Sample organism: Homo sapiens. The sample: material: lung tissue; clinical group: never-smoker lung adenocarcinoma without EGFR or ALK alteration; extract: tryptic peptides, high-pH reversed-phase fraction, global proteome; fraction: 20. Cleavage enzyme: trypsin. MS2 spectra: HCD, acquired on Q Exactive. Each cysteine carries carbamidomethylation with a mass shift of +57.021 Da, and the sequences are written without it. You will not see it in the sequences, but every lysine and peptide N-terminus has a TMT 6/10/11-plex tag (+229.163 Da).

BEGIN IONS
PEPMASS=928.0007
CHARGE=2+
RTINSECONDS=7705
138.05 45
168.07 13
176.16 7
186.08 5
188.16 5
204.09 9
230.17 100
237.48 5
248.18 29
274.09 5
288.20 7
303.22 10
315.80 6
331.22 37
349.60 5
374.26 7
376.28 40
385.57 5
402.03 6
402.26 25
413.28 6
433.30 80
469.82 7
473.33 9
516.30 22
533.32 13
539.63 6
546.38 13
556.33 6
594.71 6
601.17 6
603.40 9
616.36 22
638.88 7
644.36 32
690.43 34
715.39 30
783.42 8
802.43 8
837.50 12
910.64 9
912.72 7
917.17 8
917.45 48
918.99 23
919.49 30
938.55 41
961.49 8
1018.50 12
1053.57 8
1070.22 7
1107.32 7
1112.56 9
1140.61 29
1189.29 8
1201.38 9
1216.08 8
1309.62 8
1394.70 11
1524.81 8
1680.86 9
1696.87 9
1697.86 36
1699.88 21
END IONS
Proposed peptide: TANQASDTFSGIGK [firm]
Modifications: only the fixed ones
Molecular formula: C74[13C]8H133N19[15N]2O27
Monoisotopic mass: 1853.9889 Da
Matched intensity: 63%
Cleavages seen: 13 of 13
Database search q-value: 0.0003
Protein: Adipogenesis regulatory factor (ADIRF, Q15847)
Neutral mass: 1853.987 Da
Order taken from the database: none
Peak identities:
whole tag: 230.17
a1: 303.22
b1: 331.22
a2: 374.26
y1: 376.28
b2: 402.26
y2: 433.30
b3: 516.30
y3: 546.38
y4: 603.40
a4: 616.36
b4: 644.36
y5: 690.43
b5: 715.39
b6: 802.43
y6: 837.50
b7: 917.45
precursor-H2O^2: 918.99
precursor-NH3^2: 919.49
y7: 938.55
b8: 1018.50
y8: 1053.57
y9: 1140.61
b11: 1309.62